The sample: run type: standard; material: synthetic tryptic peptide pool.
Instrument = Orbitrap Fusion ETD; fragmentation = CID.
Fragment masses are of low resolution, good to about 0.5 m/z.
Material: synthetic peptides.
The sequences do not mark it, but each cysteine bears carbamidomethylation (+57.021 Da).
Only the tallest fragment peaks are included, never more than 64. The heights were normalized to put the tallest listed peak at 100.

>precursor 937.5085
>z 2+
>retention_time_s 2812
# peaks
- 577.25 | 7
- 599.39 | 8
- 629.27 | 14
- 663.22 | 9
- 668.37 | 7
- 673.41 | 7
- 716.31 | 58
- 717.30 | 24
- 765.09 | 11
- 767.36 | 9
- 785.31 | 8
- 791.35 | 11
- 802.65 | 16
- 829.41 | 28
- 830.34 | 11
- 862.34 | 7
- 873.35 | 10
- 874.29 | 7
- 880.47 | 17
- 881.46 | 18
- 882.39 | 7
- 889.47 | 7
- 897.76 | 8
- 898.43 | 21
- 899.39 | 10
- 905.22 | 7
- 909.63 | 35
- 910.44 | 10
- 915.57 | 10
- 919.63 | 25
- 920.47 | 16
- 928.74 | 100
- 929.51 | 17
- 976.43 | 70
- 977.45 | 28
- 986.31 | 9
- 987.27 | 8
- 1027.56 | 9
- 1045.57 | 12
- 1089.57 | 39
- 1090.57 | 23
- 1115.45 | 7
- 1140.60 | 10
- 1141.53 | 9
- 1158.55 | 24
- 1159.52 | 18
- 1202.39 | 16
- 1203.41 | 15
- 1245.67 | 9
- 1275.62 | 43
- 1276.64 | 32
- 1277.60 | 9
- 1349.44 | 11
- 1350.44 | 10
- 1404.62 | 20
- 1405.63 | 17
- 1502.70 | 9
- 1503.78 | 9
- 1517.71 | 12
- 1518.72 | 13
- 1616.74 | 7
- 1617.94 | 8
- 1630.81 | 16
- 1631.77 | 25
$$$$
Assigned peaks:
629.27	y5
716.31	y6 +S
829.41	y7 +I
976.43	y8 +F
1089.57	y9 +L
1275.62	y10 +W
1404.62	y11 +E
1517.71	y12 +L
1616.74	y13 +V
599.39	b5
785.31	b6 +W
898.43	b7 +L
1045.57	b8 +F
1158.55	b9 +I
1245.67	b10 +S
1502.70	b12 +QE
1630.81	b13 +Q
767.36	b6-H2O
880.47	b7-H2O
881.46	b7-NH3
1027.56	b8-H2O
1140.60	b9-H2O
928.74	p-H2O^2+
717.30	y6 M+1
830.34	y7 M+1
882.39	b7-NH3 M+1
899.39	b7 M+1
977.45	y8 M+1
1090.57	y9 M+1
1159.52	b9 M+1
1276.64	y10 M+1
1405.63	y11 M+1
1503.78	b12 M+1
1518.72	y12 M+1
Sequence: EKVLEWLFISQEQPK (prob. 99%)
Modified residues: none
Chemical formula: C88H136N20O25
Theoretical neutral mass: 1872.9985 Da
Mass error: +2.1 ppm
Explained intensity: 68%
Neutral mass: 1873.002 Da
Termini: one end was not made by the enzyme